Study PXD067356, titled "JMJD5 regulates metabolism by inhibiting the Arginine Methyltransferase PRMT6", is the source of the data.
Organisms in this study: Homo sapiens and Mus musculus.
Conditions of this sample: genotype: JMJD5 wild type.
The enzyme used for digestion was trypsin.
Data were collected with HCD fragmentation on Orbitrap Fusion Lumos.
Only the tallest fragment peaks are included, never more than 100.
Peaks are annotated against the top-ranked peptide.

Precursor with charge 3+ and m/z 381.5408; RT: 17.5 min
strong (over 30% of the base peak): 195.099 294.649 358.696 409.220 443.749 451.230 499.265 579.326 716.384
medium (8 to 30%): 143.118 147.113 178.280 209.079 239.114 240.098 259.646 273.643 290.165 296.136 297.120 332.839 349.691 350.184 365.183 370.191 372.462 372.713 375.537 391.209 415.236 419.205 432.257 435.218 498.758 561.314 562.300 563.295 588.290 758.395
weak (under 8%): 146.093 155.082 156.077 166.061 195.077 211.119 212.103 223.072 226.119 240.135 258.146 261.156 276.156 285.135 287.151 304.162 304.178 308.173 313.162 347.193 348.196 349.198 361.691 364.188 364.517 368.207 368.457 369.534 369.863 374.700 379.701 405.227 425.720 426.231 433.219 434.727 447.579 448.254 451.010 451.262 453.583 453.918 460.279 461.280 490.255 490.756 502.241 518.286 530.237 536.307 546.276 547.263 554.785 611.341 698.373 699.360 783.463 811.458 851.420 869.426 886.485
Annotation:
147.113 → y(1)
239.114 → b(2)-H2O
240.098 → b(2)-NH3
258.146 → y(2)-H2O
273.643 → b(5)-H2O++
276.156 → y(2)
285.135 → internal HF
290.165 → y(4)++
296.136 → b(3)-H2O
297.120 → b(3)-NH3
304.178 → internal FR
308.173 → internal GIH
349.691 → y(5)-H2O++
350.184 → y(5)-NH3++
358.696 → y(5)++
375.537 → p-H2O+++
409.220 → b(4)-H2O
415.236 → y(6)++
425.720 → b(7)-NH3++
432.257 → y(3)
433.219 → internal FRE
443.749 → y(7)++
498.758 → b(8)++
499.265 → y(8)-NH3++
546.276 → b(5)-H2O
547.263 → b(5)-NH3
561.314 → y(4)-H2O
562.300 → y(4)-NH3
579.326 → y(4)
698.373 → y(5)-H2O
699.360 → y(5)-NH3
716.384 → y(5)
811.458 → y(6)-H2O
886.485 → y(7)
Leading candidate: QQGIHFREK
Confidence in the match: 99%
Chemical formula: C50H79N17O14
Calculated mass: 1141.5992 Da
Explained intensity: 53%
Bond coverage: 7 of 8
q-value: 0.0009
Order taken from the database: none